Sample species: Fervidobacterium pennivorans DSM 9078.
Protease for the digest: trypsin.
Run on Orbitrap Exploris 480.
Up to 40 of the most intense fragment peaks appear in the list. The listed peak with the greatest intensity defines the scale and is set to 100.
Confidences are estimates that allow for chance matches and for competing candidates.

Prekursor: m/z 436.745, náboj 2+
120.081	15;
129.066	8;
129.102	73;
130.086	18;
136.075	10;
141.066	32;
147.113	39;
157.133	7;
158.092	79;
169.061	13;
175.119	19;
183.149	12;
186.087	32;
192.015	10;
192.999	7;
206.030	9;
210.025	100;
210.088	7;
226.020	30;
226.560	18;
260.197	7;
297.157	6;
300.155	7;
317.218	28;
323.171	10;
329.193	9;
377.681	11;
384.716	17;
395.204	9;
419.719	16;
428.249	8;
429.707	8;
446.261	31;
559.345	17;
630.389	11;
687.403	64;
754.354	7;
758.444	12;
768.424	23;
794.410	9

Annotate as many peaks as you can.
147.113 y1, 260.197 y2, 317.218 y3, 446.261 y4, 559.345 y5, 630.389 y6, 687.403 y7, 758.444 y8, 186.087 b2, 129.102 y1-18, 130.086 y1-17, 428.249 y4-18, 169.061 b2-17, 158.092 a2, 129.066 internal AG, 300.155 internal IEG

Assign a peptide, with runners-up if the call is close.
NAGAIEGLK [0.99]

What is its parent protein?
Maltose-binding periplasmic protein (Ferpe_0984, H9UC51), residues 205 to 213.

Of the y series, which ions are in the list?
y1, y2, y3, y4, y5, y6, y7 and y8.

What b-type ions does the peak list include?
b2.